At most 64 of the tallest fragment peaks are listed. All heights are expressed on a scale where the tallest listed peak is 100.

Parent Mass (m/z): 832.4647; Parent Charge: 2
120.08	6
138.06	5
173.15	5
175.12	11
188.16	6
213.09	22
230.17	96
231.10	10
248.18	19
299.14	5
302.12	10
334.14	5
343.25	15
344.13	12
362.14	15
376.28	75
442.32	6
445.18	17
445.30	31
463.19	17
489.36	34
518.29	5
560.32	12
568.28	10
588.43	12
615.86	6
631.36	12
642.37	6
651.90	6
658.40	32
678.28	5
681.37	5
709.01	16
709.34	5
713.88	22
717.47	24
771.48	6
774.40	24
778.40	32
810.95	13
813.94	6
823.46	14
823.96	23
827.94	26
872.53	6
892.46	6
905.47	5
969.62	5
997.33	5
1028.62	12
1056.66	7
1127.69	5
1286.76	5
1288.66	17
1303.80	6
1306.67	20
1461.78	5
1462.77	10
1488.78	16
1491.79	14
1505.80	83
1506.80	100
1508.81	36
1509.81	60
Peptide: (ac)-TSMTQSLREVIK(tmt)
Confidence: 0.99
Modified residues: acetylation on the N-terminus and a TMT 6/10/11-plex tag on K12 | Elemental formula: C68[13C]4H127N18[15N]O23S | Explained intensity: 36% | From protein: Acyl-coenzyme A thioesterase 13 (ACOT13, Q9NPJ3) | Protein positions: 2-13
Marked peaks:
b2-H2O	213.09
cleaved tag	230.17
b2	231.10
a3	334.14
b3-H2O	344.13
b3	362.14
y1	376.28
b4-H2O	445.18
b4	463.19
y2	489.36
y3	588.43
y9^2+	651.90
b6	678.28
y4	717.47
precursor-H2O^2+	823.46
precursor-NH3^2+	823.96
y6-NH3	969.62
y7-NH3	1056.66
b11	1288.66

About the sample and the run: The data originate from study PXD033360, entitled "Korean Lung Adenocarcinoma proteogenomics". Species of origin: Homo sapiens. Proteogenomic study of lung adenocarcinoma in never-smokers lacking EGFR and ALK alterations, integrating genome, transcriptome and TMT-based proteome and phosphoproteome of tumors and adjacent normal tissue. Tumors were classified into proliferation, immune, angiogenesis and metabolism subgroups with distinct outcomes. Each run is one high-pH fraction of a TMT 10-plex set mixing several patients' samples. The sample: material: lung tissue; clinical group: never-smoker lung adenocarcinoma without EGFR or ALK alteration; extract: tryptic peptides, high-pH reversed-phase fraction, global proteome; fraction: 14. Digestion was done with trypsin. For these measurements the instrument was Q Exactive and fragmentation was done by HCD.